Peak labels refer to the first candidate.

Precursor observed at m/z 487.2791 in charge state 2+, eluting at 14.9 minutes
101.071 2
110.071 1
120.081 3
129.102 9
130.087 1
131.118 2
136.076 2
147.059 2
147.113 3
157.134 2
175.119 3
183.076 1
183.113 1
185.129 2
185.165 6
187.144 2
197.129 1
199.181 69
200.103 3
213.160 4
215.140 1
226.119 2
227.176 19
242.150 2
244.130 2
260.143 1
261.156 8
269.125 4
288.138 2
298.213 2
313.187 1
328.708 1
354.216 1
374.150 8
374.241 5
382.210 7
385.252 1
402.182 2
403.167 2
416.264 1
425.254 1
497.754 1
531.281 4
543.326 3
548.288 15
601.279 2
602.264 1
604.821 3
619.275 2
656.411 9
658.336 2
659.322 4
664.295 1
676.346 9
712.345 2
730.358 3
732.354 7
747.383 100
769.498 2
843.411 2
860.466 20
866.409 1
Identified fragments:
mz,ion
147.11,y1+ +K
261.16,y2+ +N
374.24,y3+ +L
548.29,y4+ +C(pam)
676.35,y5+ +Q
747.38,y6+ +A
860.47,y7+ +I
227.18,b2+ +II
298.21,b3+ +A
129.10,y1-H2O+
130.09,y1-NH3+
244.13,y2-NH3+
659.32,y5-NH3+
730.36,y6-NH3+
199.18,a2+
157.13,int IA-CO
185.13,int IA
200.10,int AQ
260.14,int C(pam)L-CO
288.14,int C(pam)L
313.19,int IAQ
374.15,int AQC(pam)
402.18,int C(pam)LN
101.07,imm Q
Hits: {"IIAQC(pam)LNK": "fairly high, 90%"}
PTMs: propionamide on C5
Calculated mass: 972.5426 Da
Protein match: NADH dehydrogenase [ubiquinone] iron-sulfur protein 2, mitochondrial (NDUFS2, O75306)
Location: 343-350
Precursor neutral mass: 972.544 Da
Residues whose order the peaks leave open: none

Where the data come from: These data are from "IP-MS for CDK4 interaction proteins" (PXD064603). The biological material was derived from Homo sapiens. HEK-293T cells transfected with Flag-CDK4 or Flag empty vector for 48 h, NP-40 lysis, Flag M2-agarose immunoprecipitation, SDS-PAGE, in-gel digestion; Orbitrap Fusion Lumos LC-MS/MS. Conditions of this sample: strain: HEK-293T; material: cells; genotype: Flag empty vector; treatment: anti-Flag immunoprecipitation; time: 48 h after transfection; extract: Flag M2-agarose pull-down, SDS-PAGE. Protease for the digest: trypsin. Mass spectrometer Orbitrap Fusion Lumos, fragmentation HCD.